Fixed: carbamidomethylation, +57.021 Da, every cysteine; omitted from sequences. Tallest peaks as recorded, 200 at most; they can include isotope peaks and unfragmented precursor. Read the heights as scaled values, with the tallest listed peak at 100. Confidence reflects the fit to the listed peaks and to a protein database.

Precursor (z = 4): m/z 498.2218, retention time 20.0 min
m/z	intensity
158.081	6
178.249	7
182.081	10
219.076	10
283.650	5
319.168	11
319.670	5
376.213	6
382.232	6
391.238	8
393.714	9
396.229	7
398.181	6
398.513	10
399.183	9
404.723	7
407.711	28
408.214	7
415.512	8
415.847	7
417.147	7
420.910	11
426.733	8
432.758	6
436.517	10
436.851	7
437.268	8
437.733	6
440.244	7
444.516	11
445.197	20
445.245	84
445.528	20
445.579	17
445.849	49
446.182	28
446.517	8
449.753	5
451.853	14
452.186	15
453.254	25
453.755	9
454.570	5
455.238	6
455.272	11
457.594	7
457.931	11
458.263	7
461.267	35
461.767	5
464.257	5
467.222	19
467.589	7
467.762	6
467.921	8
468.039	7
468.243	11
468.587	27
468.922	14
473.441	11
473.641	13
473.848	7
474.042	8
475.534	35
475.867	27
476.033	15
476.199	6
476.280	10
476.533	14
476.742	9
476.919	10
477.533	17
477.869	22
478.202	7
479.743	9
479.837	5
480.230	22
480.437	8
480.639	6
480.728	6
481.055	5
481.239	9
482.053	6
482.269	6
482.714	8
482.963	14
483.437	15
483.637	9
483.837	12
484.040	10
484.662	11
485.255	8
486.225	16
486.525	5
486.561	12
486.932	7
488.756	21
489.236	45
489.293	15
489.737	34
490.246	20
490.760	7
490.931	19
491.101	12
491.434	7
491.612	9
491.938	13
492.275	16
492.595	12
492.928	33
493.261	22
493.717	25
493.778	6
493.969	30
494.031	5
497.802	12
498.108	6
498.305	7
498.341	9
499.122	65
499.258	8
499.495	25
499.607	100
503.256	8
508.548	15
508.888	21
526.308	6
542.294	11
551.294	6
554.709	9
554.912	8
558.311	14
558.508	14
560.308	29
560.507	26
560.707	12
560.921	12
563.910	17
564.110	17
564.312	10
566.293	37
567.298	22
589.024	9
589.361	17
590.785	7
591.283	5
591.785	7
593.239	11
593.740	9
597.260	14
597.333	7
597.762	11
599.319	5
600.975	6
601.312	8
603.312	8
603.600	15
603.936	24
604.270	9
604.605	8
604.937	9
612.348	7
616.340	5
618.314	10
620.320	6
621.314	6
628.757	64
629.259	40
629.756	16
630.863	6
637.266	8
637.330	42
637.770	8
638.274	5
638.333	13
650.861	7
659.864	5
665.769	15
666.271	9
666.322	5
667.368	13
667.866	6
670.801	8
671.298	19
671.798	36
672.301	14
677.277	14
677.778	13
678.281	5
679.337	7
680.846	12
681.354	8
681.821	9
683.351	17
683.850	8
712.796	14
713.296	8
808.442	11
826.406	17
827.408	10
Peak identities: y1 at 182.081; y3 at 467.222; y4 at 566.293; y4 2+ at 283.650; y5 at 637.330; y5 2+ at 319.168; y6 2+ at 399.183; y14 3+ at 563.910; b11 2+ at 597.260; b11 3+ at 398.513; b12 2+ at 677.277; b12 3+ at 451.853; b13 2+ at 712.796; b13 3+ at 475.534; b14 3+ at 508.548; b16 3+ at 603.600; p-H2O 4+ at 493.717; p-NH3 4+ at 493.969; y5 2+ isotope at 319.670; b12 3+ isotope at 452.186; b13 3+ isotope at 475.867; b13 3+ 2nd isotope at 476.199; y4 isotope at 567.298; b11 2+ isotope at 597.762; b16 3+ isotope at 603.936; b16 3+ 2nd isotope at 604.270; b16 3+ 3rd isotope at 604.605; y5 isotope at 638.333; b12 2+ isotope at 677.778; b12 2+ 2nd isotope at 678.281; b13 2+ isotope at 713.296
Call: SGRRMCDATGTCAVREY
P(correct): 0.90
Alternatives: none close
Mods: only the fixed ones; Theoretical neutral mass: 1988.8615 Da; Error: -1.7 ppm; Intensity explained: 18%; Bond coverage: 6 of 16; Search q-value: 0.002; From protein: Peptidase M11 gametolysin domain-containing protein (CHLRE_06g278165v5, A0A2K3DP12); Organism: Chlamydomonas reinhardtii; Neutral mass: 1988.858 Da; Cleavage: one end was not made by the enzyme

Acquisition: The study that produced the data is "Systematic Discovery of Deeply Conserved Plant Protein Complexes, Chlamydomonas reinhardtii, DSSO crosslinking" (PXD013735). The sample comes from Chlamydomonas reinhardtii. Sample details: run type: fraction series; strain: UTEX 90; material: whole-cell native extract; treatment: DSSO crosslinking (0.5 mM, 1 hour); extract: size exclusion chromatography fraction of native extract; fraction: SEC fraction 15. Proteolysis was carried out with chymotrypsin. MS2 spectra: CID, acquired on Orbitrap Fusion Lumos.